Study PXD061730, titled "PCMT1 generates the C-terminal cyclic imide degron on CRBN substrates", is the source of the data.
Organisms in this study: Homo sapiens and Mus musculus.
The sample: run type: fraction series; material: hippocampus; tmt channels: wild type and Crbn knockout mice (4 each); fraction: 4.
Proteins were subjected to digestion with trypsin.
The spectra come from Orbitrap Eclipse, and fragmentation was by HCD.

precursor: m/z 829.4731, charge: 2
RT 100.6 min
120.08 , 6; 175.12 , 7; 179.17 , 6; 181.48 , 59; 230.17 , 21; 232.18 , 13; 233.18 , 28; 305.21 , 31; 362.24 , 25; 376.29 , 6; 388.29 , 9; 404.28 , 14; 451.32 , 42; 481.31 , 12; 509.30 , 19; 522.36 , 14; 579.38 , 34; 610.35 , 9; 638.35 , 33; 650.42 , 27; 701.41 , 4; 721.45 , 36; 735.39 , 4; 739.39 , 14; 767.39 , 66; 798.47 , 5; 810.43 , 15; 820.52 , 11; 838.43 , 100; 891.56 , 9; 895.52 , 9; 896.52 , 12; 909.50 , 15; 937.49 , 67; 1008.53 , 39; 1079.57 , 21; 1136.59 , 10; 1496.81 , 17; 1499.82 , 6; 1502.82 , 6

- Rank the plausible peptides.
  (+304.21)-GFEEAVAAGAK(+304.21) (0.99)

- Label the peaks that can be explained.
  838.43,b5
937.49,b6
767.39,b4
451.32,y1
1008.53,b7
721.45,y5
579.38,y3
638.35,b3
305.21,cleaved tag
650.42,y4
362.24,b1
1079.57,b8
509.30,b2
810.43,a5
909.50,a6
739.39,a4
522.36,y2
481.31,a2
820.52,y6
1136.59,b9
610.35,a3
891.56,y7
120.08,imm. F

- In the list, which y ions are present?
  y1, y2, y3, y4, y5, y6 and y7.

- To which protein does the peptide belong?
  Hydroxymethylglutaryl-CoA lyase, mitochondrial (Hmgcl, P38060, Mus musculus), residues 112 to 122.

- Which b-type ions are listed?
  b1, b2, b3, b4, b5, b6, b7, b8 and b9.

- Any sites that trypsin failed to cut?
  Count: 0.